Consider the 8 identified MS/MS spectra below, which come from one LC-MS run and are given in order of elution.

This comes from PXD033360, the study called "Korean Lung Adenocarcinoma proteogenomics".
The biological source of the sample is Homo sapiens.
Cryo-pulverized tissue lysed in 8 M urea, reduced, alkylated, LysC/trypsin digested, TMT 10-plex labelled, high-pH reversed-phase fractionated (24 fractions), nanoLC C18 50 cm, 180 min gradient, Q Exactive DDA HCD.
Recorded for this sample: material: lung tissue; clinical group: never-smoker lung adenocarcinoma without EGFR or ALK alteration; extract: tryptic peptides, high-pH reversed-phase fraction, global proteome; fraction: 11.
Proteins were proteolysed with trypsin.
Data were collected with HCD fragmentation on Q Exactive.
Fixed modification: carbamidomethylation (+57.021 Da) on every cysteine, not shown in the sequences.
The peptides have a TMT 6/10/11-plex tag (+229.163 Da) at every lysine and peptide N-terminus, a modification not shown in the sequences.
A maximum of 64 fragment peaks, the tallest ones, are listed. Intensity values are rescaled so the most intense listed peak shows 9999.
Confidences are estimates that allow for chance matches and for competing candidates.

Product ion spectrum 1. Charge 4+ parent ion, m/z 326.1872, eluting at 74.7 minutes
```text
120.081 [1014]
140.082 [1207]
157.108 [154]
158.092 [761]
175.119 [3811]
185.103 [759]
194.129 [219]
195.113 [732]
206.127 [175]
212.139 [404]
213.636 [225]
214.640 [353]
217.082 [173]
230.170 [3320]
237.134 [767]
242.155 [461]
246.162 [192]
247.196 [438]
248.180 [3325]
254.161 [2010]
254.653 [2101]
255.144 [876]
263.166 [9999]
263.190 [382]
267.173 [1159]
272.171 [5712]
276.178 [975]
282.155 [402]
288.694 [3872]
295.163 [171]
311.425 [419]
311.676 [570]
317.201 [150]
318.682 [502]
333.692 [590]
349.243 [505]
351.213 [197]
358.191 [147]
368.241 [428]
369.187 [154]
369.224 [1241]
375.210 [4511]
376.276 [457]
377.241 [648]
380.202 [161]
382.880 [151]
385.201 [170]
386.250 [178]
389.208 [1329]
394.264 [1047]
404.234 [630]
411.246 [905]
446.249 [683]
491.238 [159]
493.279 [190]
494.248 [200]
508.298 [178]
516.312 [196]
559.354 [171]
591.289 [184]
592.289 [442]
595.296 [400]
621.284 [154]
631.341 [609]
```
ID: FRDEPRPR
Posterior probability: 99%
Next best: nothing close
Modifications: only the fixed ones
Explained intensity: 57%
Protein match: Probable proline--tRNA ligase, mitochondrial (PARS2, Q7L3T8)
Fragment ions:
y1 175.119
y2 272.171
y3++ 214.640
y4++ 263.166
y6++ 385.201
b1 377.241
b2++ 267.173
b4++ 389.208
y1-H2O 157.108
y1-NH3 158.092
y2-H2O 254.161
y2-NH3 255.144
y3-NH3 411.246
y3-NH3++ 206.127
y4-NH3 508.298
y4-NH3++ 254.653
y5-H2O++ 318.682
b2-NH3 516.312
b3-NH3 631.341
b4-H2O++ 380.202
a1 349.243
internal-PRP 351.213
immonium F 120.081
whole tag 230.170

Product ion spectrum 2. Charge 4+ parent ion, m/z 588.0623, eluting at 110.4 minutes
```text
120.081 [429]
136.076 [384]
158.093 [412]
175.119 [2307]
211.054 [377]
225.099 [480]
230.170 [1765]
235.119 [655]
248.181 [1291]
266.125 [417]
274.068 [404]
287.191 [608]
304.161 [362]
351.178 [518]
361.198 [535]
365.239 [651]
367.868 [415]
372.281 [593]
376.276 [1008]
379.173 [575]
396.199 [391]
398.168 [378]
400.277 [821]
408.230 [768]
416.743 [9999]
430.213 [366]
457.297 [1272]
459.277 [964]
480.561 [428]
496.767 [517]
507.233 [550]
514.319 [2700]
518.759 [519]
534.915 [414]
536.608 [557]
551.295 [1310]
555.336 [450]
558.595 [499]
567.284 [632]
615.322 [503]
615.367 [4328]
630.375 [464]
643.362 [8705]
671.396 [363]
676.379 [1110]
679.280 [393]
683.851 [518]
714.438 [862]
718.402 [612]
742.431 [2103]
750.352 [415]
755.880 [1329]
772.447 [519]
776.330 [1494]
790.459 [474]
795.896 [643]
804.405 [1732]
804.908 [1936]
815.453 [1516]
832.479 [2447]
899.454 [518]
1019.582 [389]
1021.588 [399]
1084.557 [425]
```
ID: GLGGEVPGSHQGPDPYRQLR
Posterior probability: 99%
Next best: nothing close
Modifications: only the fixed ones
Explained intensity: 76%
Protein match: Transmembrane protein 205 (TMEM205, Q6UW68)
Fragment ions:
y1 175.119
y6 832.479
y6++ 416.743
y9++ 551.295
y9+++ 367.868
y10++ 615.322
y11++ 683.851
y13++ 755.880
y14++ 804.405
y14+++ 536.608
b1 287.191
b2 400.277
b3 457.297
b4 514.319
b5 643.362
b6 742.431
y1-NH3 158.093
y4-NH3 555.336
y5-NH3 718.402
y6-NH3 815.453
y6-NH3++ 408.230
y9-NH3 1084.557
y14-NH3++ 795.896
a2 372.281
a5 615.367
a6 714.438
internal-SH 225.099
internal-HQ 266.125
internal-PGSH 379.173
internal-QGPD 398.168
internal-PGSHQ 507.233
immonium Y 136.076
whole tag 230.170
y14++ M+1 804.908

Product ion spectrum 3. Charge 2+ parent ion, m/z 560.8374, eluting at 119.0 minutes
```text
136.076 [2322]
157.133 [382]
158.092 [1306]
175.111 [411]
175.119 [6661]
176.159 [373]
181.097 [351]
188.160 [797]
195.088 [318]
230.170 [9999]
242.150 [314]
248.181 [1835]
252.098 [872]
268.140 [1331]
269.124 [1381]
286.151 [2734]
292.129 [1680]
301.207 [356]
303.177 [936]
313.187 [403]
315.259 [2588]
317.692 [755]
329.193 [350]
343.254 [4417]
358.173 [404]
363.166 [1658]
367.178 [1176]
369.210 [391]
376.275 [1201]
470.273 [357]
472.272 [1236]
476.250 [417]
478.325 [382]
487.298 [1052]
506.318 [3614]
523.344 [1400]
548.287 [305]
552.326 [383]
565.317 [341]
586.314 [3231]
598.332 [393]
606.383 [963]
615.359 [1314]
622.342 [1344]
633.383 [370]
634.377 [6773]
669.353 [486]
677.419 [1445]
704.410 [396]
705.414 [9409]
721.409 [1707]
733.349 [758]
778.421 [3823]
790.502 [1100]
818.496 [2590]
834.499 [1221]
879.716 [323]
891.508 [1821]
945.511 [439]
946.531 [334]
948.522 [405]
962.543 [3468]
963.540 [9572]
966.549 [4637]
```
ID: LYQAIQR
Posterior probability: 99%
Next best: nothing close
Modifications: only the fixed ones
Explained intensity: 60%
Protein match: Conserved oligomeric Golgi complex subunit 4 (COG4, Q9H9E3)
Fragment ions:
y1 175.119
y2 303.177
y4 487.298
y5 615.359
y6 778.421
b1 343.254
b2 506.318
b3 634.377
b4 705.414
b5 818.496
y1-NH3 158.092
y2-NH3 286.151
y4-NH3 470.273
y5-NH3 598.332
a1 315.259
a2 478.325
a3 606.383
a4 677.419
a5 790.502
prec-NH3++ 552.326
internal-IQ 242.150
internal-YQ 292.129
internal-QAI 313.187
internal-YQA 363.166
internal-YQAI 476.250
immonium Y 136.076
whole tag 230.170

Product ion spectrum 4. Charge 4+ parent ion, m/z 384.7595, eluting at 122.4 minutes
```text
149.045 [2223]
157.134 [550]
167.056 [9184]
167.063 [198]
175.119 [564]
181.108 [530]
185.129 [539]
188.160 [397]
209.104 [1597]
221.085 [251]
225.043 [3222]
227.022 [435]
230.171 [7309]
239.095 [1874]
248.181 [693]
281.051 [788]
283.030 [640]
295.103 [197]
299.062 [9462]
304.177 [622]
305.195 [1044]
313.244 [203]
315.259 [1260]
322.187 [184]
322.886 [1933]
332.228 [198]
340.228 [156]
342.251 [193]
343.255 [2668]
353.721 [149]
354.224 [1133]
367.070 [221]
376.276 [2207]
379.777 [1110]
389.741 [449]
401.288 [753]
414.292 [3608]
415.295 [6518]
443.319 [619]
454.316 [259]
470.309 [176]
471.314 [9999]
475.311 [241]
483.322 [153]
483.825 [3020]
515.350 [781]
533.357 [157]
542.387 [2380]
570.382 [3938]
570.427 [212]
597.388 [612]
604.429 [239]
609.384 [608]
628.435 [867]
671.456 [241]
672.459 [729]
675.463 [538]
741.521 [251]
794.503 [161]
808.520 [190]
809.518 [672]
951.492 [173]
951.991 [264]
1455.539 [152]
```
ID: LAGVHALLRK
Posterior probability: 99%
Next best: nothing close
Modifications: only the fixed ones
Explained intensity: 59%
Protein match: Vacuolar protein sorting-associated protein 51 homolog (VPS51, Q9UID3)
Fragment ions:
y1 376.276
y4++ 379.777
y5++ 415.295
y6++ 483.825
y6+++ 322.886
y7++ 533.357
y9++ 597.388
b1 343.255
b2 414.292
b3 471.314
b4 570.382
b5++ 354.224
b6++ 389.741
y2-NH3 515.350
y3-NH3 628.435
y4-NH3 741.521
y6-NH3++ 475.311
a1 315.259
a3 443.319
a4 542.387
internal-AL-CO 157.134
internal-HA-CO 181.108
internal-AL 185.129
internal-HA 209.104
internal-HAL 322.187
internal-ALLR 454.316
whole tag 230.171

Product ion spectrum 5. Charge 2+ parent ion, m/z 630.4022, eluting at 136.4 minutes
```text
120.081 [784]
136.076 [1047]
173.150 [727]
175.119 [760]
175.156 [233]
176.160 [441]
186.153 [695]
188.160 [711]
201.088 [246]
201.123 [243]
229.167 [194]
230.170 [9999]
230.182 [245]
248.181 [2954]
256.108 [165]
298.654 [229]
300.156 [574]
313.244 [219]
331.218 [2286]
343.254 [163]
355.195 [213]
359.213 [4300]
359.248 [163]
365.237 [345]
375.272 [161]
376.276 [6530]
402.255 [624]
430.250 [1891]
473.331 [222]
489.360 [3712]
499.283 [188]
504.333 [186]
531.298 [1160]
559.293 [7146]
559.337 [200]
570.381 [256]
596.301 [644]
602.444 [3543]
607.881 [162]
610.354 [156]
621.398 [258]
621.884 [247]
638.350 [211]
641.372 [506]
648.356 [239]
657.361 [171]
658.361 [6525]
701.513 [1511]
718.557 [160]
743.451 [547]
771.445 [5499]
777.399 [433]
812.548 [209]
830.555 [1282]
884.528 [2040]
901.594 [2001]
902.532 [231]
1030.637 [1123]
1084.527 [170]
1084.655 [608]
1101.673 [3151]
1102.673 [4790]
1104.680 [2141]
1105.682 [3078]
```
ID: EAEVLLK
Posterior probability: 99%
Next best: nothing close
Modifications: only the fixed ones
Explained intensity: 68%
Fragment ions:
y1 376.276
y2 489.360
y3 602.444
y4 701.513
y5 830.555
y6 901.594
b1 359.213
b2 430.250
b3 559.293
b4 658.361
b5 771.445
b6 884.528
y1-NH3 359.248
y5-H2O 812.548
a1 331.218
a2 402.255
a3 531.298
a5 743.451
prec-H2O++ 621.398
prec-NH3++ 621.884
internal-AE 201.088
internal-AEV 300.156
whole tag 230.170

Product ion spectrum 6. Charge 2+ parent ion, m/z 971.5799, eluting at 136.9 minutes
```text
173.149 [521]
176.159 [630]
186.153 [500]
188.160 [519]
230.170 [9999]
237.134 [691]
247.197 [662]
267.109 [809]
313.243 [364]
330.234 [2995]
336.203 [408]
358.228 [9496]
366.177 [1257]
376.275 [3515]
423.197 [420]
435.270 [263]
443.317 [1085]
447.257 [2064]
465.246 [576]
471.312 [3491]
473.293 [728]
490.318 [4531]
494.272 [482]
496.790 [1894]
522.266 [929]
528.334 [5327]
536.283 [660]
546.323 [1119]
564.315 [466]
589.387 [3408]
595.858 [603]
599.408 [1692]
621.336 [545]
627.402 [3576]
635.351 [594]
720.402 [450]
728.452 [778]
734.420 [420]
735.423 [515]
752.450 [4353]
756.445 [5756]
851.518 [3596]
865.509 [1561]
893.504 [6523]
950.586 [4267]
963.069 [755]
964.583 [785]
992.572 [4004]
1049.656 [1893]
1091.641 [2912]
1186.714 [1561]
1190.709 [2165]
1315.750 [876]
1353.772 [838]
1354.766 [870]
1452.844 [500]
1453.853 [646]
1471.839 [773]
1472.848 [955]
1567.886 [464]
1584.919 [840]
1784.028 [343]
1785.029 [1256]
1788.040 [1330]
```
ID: QIGVEHVVVYVNK
Posterior probability: 99%
Next best: nothing close
Modifications: only the fixed ones
Explained intensity: 91%
Protein match: Elongation factor Tu, mitochondrial (TUFM, P49411)
Fragment ions:
y1 376.275
y2 490.318
y3 589.387
y4 752.450
y5 851.518
y6 950.586
y7 1049.656
y8 1186.714
y9 1315.750
y11 1471.839
y12 1584.919
b1 358.228
b2 471.312
b3 528.334
b4 627.402
b5 756.445
b6 893.504
b6++ 447.257
b7 992.572
b7++ 496.790
b8 1091.641
b8++ 546.323
b9 1190.709
b9++ 595.858
b10 1353.772
b11 1452.844
y2-NH3 473.293
y4-NH3 735.423
a1 330.234
a2 443.317
a4 599.408
a5 728.452
a6 865.509
a7 964.583
prec-NH3++ 963.069
internal-HV 237.134
internal-EH 267.109
internal-HVV 336.203
internal-VEH 366.177
internal-GVEH 423.197
internal-HVVV 435.270
internal-VEHV 465.246
whole tag 230.170
b10 M+1 1354.766
b11 M+1 1453.853
y11 M+1 1472.848

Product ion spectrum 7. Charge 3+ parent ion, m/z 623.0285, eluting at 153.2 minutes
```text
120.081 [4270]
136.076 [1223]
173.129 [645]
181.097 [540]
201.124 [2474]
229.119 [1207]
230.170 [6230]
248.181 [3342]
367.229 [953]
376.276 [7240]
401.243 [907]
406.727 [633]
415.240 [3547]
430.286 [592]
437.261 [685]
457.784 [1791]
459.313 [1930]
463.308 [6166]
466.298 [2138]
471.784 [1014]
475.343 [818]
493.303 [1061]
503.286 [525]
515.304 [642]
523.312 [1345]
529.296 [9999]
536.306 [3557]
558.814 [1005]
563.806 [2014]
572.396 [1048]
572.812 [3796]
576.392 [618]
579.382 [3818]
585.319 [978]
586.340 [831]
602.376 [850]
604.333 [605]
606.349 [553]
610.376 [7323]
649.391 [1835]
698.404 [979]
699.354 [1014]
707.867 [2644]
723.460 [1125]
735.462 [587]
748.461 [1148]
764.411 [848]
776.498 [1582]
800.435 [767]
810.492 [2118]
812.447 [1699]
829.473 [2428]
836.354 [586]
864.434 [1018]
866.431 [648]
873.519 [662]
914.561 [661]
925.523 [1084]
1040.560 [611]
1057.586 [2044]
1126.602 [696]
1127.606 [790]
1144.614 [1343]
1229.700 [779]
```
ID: RESLNIDSIFSK
Posterior probability: 99%
Next best: nothing close
Modifications: only the fixed ones
Explained intensity: 61%
Protein match: Ubiquitin carboxyl-terminal hydrolase 54 (USP54, Q70EL1)
Fragment ions:
y1 376.276
y2 463.308
y3 610.376
y4 723.460
y5 810.492
y6 925.523
b5 829.473
b5++ 415.240
b6++ 471.784
b7 1057.586
b7++ 529.296
b8 1144.614
b8++ 572.812
b3-NH3 585.319
b4-NH3 698.404
b5-NH3 812.447
b5-NH3++ 406.727
b7-NH3 1040.560
b8-H2O 1126.602
b8-H2O++ 563.806
internal-SL-CO 173.129
internal-SL 201.124
internal-ID 229.119
immonium F 120.081
whole tag 230.170
b8-H2O M+1 1127.606

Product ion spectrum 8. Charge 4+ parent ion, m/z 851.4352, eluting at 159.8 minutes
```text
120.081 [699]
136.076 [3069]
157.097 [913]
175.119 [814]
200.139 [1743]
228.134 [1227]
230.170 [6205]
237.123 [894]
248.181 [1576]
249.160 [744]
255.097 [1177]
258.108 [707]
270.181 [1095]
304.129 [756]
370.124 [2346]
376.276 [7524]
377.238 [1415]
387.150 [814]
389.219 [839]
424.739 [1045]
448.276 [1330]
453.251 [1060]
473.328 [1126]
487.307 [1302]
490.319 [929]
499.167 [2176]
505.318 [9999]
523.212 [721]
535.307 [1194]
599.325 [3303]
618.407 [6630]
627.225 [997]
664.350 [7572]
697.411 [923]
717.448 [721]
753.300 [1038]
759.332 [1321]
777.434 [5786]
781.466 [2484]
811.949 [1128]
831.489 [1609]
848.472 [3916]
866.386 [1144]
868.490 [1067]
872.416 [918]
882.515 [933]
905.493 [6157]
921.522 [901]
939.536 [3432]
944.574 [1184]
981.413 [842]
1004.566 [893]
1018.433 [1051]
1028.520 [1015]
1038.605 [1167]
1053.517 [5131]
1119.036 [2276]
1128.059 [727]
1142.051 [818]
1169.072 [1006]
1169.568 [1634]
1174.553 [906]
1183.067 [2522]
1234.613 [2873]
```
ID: FASEIAGVDDLGTTGRGNDMQVGTYIEK
Posterior probability: 99%
Next best: nothing close
Modifications: only the fixed ones
Explained intensity: 70%
Protein match: NADH-ubiquinone oxidoreductase 75 kDa subunit, mitochondrial (NDUFS1, P28331)
Fragment ions:
y1 376.276
y2 505.318
y3 618.407
y4 781.466
y5 882.515
y6 939.536
y7 1038.605
y17++ 1028.520
b1 377.238
b2 448.276
b3 535.307
b4 664.350
b5 777.434
b6 848.472
b7 905.493
b8 1004.566
b10 1234.613
b19++ 1053.517
b20++ 1119.036
b21++ 1183.067
y2-H2O 487.307
y6-H2O 921.522
b21-NH3++ 1174.553
internal-GV 157.097
internal-QV-CO 200.139
internal-QV 228.134
internal-GVDD 387.150
immonium F 120.081
immonium Y 136.076
whole tag 230.170